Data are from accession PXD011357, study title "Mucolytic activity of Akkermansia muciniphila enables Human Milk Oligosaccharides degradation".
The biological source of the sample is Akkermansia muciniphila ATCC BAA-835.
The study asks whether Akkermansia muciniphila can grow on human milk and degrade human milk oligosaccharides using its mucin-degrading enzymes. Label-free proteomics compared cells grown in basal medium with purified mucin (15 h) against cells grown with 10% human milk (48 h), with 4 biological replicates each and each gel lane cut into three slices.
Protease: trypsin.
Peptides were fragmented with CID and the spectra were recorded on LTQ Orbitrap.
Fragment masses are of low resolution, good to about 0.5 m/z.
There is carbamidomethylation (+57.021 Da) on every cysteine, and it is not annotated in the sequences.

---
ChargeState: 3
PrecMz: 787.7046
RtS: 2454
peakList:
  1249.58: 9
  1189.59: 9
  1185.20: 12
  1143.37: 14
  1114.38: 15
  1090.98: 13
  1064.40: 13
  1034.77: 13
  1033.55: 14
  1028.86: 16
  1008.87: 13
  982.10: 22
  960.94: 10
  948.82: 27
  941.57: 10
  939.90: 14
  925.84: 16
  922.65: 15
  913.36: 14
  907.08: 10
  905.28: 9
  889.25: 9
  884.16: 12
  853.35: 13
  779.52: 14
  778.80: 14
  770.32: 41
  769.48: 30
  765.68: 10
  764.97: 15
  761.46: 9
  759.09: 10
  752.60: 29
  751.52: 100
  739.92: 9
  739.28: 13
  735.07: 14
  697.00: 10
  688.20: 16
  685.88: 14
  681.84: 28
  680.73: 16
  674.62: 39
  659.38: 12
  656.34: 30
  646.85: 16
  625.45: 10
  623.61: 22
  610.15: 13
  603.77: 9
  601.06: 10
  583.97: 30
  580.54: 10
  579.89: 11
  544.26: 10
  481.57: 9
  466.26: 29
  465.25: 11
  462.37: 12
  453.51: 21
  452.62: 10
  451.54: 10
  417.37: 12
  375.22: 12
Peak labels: 465.25 -> y4, 884.16 -> y8, 982.10 -> y19++, 1249.58 -> b13, 625.45 -> b13++, 681.84 -> b14++, 913.36 -> y18++ or b18++
Peptide: DGIIHLINSGSAALDGCMACTGK
Certainty: 90%
Modified residues: only the fixed ones
Molecular formula: C96H161N29O34S3
Mass error: -0.1 ppm
Share of listed intensity explained: 10%
Bond coverage: 5 of 22
Protein's organism: Akkermansia muciniphila
Precursor neutral mass: 2360.092 Da
Order not fixed by the main ion series: D1-I4, H5-A13, G16-A19, C20-K23